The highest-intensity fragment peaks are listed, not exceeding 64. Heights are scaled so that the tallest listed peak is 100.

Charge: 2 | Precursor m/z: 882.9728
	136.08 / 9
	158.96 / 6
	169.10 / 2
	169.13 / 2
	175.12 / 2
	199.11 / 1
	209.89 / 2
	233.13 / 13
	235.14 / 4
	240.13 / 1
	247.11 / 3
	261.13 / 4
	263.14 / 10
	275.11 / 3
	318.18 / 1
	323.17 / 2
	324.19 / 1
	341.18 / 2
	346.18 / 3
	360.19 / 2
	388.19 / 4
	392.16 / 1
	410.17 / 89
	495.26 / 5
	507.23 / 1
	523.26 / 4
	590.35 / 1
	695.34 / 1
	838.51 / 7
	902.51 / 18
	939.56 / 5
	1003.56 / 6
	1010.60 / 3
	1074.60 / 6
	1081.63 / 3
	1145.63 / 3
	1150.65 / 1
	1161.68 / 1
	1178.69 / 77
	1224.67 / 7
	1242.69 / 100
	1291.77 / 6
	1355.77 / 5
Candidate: YVM(ox)IPAATPSLM(ox)IGLR (confidence 99%)
Chemical formula: C79H133N19O22S2
Bond coverage: 8 of 15
What each peak is: [(136.08, "imm(Y)"), (169.10, "int(PA)"), (175.12, "y_1"), (199.11, "int(TP)"), (233.13, "int(M(ox)I-CO)"), (235.14, "a_2"), (240.13, "int(PAA)"), (247.11, "int(VM(ox))"), (261.13, "int(M(ox)I)"), (263.14, "b_2"), (341.18, "int(PAAT)"), (346.18, "b_3-CH4SO"), (360.19, "int(VM(ox)I)"), (392.16, "b_3-H2O"), (410.17, "b_3"), (495.26, "a_4"), (523.26, "b_4"), (838.51, "y_8-CH4SO"), (902.51, "y_8"), (939.56, "y_9-CH4SO"), (1003.56, "y_9"), (1010.60, "y_10-CH4SO"), (1074.60, "y_10"), (1081.63, "y_11-CH4SO"), (1145.63, "y_11"), (1178.69, "y_12-CH4SO"), (1224.67, "y_12-H2O"), (1242.69, "y_12"), (1291.77, "y_13-CH4SO"), (1355.77, "y_13")]

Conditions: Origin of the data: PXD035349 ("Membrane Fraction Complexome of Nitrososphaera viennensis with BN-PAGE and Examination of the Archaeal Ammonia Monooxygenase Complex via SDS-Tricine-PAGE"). The sample under study is from Nitrososphaera viennensis EN76. Proteins were cut into peptides with trypsin. The spectra were recorded on Q Exactive HF. Charge deconvolution was applied to those fragments whose charge was readable.